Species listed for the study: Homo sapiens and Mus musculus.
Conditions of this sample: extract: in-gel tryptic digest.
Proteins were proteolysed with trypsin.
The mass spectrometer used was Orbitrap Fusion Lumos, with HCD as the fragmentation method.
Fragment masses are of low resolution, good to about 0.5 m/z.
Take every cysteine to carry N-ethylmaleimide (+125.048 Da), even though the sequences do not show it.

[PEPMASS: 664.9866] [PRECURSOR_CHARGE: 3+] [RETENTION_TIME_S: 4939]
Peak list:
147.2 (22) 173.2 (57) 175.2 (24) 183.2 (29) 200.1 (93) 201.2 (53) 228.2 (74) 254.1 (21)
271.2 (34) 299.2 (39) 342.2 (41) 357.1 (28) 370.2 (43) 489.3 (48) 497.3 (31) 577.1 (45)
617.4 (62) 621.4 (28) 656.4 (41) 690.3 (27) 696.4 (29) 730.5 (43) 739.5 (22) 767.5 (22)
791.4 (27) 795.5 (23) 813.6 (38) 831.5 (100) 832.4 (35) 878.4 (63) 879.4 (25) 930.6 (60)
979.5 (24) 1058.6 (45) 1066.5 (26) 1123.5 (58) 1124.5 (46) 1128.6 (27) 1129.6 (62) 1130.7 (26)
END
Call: NLEAVETLGSTSTICSDK
Confidence: 99%
Modifications: only the fixed ones
Matched intensity: 39%
Backbone bonds with an ion: 12 of 17
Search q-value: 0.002
Order not shown by the fragments: N1-L2, A4-E6, T7-L8, S16-D17
Assignments: 147.2 y1 | 175.2 y3^2+ | 200.1 a2 | 228.2 b2 | 357.1 b3 | 577.1 y4 | 656.4 b6 | 690.3 y5 | 739.5 b7-H2O | 791.4 y6 | 878.4 y7 | 879.4 y7 isotope | 979.5 y8 | 1066.5 y9 | 1123.5 y10 | 1124.5 y10 isotope